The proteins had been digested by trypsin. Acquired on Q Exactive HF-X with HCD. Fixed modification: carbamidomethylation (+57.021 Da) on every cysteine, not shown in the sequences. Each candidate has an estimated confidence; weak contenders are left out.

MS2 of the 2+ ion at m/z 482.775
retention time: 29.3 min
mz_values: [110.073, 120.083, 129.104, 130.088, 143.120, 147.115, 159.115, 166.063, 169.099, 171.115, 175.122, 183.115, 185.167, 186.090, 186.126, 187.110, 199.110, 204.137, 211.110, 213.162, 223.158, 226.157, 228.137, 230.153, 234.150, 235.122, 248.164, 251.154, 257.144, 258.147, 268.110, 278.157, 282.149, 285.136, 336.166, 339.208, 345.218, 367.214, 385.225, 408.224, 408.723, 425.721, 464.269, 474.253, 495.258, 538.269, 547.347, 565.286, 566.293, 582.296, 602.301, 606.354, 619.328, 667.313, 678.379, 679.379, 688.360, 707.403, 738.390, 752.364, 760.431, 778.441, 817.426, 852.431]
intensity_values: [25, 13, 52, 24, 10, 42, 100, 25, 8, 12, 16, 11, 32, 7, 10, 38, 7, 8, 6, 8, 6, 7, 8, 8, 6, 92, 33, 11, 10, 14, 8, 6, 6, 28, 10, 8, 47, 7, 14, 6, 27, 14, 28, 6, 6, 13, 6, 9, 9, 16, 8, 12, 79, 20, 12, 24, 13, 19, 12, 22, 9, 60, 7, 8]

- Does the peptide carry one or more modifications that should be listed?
  No, there is none to report.

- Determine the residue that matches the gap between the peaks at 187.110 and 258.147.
  The interval measures 71.037 and matches alanine (A), residue mass 71.037.

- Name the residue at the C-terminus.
  K, lysine.

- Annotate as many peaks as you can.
  147.115	y1
248.164	y2
606.354	y6
707.403	y7
778.441	y8
187.110	b2
258.147	b3
129.104	y1-H2O
130.088	y1-NH3
760.431	y8-H2O
169.099	b2-H2O
159.115	a2
230.153	a3

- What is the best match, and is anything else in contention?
    SVATSTGLTK, 99%

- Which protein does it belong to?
  DNA-binding protein HU (CKN69_10455, A0A2R8A0F1, Carnobacterium divergens), residues 10 to 19; the same sequence is also encoded elsewhere (other genes: 1).